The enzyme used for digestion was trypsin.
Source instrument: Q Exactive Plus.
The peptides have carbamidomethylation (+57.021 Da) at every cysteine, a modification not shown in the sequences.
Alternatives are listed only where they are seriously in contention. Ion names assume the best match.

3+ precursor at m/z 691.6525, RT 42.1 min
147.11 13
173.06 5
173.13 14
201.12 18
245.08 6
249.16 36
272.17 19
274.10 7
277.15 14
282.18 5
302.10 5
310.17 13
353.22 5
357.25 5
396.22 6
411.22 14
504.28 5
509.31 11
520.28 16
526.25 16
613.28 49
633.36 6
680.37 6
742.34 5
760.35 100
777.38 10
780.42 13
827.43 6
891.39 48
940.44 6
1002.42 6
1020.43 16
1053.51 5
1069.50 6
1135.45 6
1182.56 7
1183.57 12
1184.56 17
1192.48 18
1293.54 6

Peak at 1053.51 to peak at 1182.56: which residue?
Observed difference: 129.05. Matching residue: glutamate (E). Residue mass: 129.04.

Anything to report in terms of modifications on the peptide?
No.

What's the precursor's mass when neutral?
M = (m/z − 1.00728) × 3 = 2071.936 Da.

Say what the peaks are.
147.11 y(1) | 173.06 int. GD | 245.08 int. DE | 249.16 a(2) | 274.10 int. TGD | 277.15 b(2) | 302.10 int. GDE | 310.17 y(2) | 411.22 y(3) | 504.28 int. KDIF | 520.28 b(4) | 526.25 y(4) | 613.28 y(5) | 633.36 b(5) | 742.34 y(6)-H2O | 760.35 y(6) | 780.42 b(6) | 891.39 y(7) | 1002.42 y(8)-H2O | 1020.43 y(8) | 1053.51 b(9) | 1135.45 y(9) | 1182.56 b(10) | 1192.48 y(10) | 1293.54 y(11)

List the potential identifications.
IYKDIFTGDEMFSDTYK, probability 99%

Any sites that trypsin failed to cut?
The enzyme failed to cut after K3, giving a count of 1.